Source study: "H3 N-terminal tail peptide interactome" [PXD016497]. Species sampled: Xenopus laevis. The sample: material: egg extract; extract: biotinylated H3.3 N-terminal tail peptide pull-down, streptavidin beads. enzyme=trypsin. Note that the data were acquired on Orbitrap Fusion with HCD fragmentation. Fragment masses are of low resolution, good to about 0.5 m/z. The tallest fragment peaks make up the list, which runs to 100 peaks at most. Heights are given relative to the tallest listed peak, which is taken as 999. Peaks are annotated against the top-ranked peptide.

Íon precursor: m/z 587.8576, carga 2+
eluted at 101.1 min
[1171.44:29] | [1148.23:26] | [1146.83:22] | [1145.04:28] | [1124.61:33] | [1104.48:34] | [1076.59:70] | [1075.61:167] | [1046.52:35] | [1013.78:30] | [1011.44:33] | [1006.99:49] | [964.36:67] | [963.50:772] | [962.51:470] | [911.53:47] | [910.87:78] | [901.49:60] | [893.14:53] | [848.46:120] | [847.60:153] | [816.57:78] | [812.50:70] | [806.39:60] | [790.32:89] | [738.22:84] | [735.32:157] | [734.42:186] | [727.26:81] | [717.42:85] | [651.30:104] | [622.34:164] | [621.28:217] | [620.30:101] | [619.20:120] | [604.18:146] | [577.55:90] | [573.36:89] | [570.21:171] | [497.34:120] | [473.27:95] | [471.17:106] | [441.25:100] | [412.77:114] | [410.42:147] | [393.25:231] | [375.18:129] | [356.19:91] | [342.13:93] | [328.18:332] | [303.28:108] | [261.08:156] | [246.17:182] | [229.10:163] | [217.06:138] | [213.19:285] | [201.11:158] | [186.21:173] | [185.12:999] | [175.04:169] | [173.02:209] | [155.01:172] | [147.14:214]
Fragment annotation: y1 at 147.14, a2 at 185.12, b2 at 213.19, y2-NH3 at 229.10, y2 at 246.17, b3 at 328.18, y3-H2O at 375.18, y3 at 393.25, b4 at 441.25, y5 at 621.28, y6-NH3 at 717.42, y6 at 734.42, y7 at 847.60, a8 at 901.49, b8-H2O at 911.53, y8 at 962.51, y9 at 1075.61, y9+i at 1076.59
Best candidate: VLDLIEVFVK
P(correct): 99%
PTMs: none
Precursor mass error: -0.2 ppm
Explained intensity: 45%
Cleavages seen: 8 of 9
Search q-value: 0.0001
Source protein: Myb-binding protein 1A-like protein (mybbp1a.L, A0A1L8HGB4)
Observed mass: 1173.701 Da